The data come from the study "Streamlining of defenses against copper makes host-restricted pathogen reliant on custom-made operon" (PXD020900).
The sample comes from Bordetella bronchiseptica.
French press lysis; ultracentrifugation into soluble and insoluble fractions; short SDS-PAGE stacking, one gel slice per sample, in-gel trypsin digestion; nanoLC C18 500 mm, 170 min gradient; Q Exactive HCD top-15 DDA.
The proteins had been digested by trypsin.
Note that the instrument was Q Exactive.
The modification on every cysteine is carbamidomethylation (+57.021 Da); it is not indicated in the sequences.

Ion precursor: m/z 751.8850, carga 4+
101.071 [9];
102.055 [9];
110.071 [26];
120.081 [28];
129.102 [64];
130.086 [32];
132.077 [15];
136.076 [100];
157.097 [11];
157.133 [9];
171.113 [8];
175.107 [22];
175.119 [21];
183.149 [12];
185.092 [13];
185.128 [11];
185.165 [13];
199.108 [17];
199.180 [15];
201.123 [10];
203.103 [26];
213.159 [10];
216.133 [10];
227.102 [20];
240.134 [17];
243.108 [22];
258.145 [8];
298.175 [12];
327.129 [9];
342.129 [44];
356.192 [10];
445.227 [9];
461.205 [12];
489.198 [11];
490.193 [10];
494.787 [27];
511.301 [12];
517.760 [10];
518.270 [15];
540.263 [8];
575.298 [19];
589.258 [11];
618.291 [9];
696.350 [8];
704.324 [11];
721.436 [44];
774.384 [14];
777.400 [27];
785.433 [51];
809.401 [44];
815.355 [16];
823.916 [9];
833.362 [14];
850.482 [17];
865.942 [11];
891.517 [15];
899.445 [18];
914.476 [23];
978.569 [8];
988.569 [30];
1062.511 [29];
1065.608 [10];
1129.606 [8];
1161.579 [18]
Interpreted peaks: 136.076 [imm Y], 785.433 [y7], 721.436 [y7-CH4SO], 342.129 [int. PED], 809.401 [y14(2+)], 1062.511 [b9], 120.081 [imm F], 777.400 [y14-CH4SO(2+)], 203.103 [b2], 914.476 [y8], 175.107 [a2], 175.119 [y1], 575.298 [y5], 1161.579 [b10], 899.445 [b8], 850.482 [y8-CH4SO], 518.270 [y4], 185.092 [b2-H2O], 298.175 [b3-H2O], 511.301 [y5-CH4SO], 704.324 [int. PEDFSK], 865.942 [y15(2+)], 589.258 [int. PDNYV], 489.198 [int. PEDF], 490.193 [int. PDNY], 1065.608 [y10-CH4SO], 327.129 [int. PDN], 102.055 [imm E], 445.227 [b4], 696.350 [y12(2+)], 1129.606 [y10], 978.569 [y9-CH4SO]
Sequence: TTLEKPDNYVILPEDFSKEPLGPM[Oxidation]VR (near certain)
Modified residues: oxidation on M24
Theoretical neutral mass: 3003.5263 Da
Mass error: -5.1 ppm
Matched intensity: 58%
Bond coverage: 14 of 25
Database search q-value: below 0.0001
Precursor neutral mass: 3003.511 Da
Order not fixed by the main ion series: L3-E4, K5-N8, P13-E14, D15-F16, S17-K18, P20-L21, P23-V25